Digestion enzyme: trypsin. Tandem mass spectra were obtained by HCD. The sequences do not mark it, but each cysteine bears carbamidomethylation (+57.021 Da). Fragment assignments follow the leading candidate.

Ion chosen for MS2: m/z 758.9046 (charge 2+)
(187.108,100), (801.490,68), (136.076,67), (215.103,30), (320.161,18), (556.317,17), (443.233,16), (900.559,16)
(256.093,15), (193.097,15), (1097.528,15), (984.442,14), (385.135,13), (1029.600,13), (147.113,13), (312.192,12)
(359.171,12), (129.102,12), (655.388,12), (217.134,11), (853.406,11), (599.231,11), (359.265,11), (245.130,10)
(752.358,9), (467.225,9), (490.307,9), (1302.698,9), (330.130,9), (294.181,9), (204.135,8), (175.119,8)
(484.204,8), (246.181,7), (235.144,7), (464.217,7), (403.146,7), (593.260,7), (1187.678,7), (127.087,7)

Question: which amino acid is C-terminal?
The residue is lysine (K).

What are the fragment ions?
| m/z | ion |
|---|---|
| 129.102 | y1-H2O |
| 147.113 | y1 |
| 187.108 | a2 |
| 215.103 | b2 |
| 246.181 | y2 |
| 294.181 | PTL-H2O internal |
| 312.192 | PTL internal |
| 330.130 | b3 |
| 359.265 | y3 |
| 403.146 | DGTE internal |
| 443.233 | PTLM internal |
| 490.307 | y4 |
| 556.317 | PTLML internal |
| 599.231 | b6-H2O |
| 655.388 | PTLMLV internal |
| 801.490 | y7 |
| 900.559 | y8 |
| 1029.600 | y9 |
| 1187.678 | y11 |
| 1302.698 | y12 |

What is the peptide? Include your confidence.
{"DVDGTEVPTLMLVK": "99%"}

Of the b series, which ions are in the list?
b2 and b3.

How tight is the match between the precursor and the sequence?
Since the calculated m/z is 758.9000, the error works out to +6.1 ppm.

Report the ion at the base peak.
What appears at m/z 187.108 is a2, namely the first 2 residues (DV), charge 1+, minus CO.

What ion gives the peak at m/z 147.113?
Ion: y1. m/z: 147.113. Corresponds to the last residue (K), charge 1+.